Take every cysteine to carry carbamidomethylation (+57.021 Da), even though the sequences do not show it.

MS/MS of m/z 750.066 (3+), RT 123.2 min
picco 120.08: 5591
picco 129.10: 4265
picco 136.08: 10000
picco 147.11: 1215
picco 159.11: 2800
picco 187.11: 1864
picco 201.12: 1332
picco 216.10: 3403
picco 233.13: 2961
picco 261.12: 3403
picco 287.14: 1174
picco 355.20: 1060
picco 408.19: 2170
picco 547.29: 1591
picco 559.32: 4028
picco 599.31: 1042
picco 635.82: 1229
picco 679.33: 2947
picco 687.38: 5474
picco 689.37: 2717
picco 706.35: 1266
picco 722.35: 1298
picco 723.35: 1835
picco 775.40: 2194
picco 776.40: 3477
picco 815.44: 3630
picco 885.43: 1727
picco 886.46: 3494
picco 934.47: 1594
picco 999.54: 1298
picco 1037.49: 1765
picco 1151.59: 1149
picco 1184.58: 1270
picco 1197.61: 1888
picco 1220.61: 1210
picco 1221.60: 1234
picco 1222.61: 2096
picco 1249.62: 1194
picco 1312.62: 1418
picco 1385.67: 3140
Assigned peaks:
ion	m/z
y5	559.32
y7 +GA	687.38
y8 +Q	815.44
b2 +NT	216.10
b3 +A	287.14
b5 +FL	547.29
b11	1249.62
imm(F)	120.08
Candidate: NTAFLIQNFAELAQGAPISSR
How sure: highly likely
Close rivals: none
Modifications: none; Chemical formula: C100H158N28O31; Bonds covered: 7 of 20; Protein's organism: Rhizobium johnstonii; Measured neutral mass: 2247.176 Da; Order not shown by the fragments: N1-T2, F4-L5, I6-E11, L12-A13, G15-A16, P17-R21

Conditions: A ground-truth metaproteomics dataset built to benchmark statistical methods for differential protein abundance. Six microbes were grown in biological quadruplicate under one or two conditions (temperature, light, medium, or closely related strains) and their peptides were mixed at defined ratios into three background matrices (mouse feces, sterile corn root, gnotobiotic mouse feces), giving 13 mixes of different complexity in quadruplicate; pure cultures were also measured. The proteins had been digested by trypsin. Instrument used: Orbitrap Exploris 480. Fragmentation used: HCD.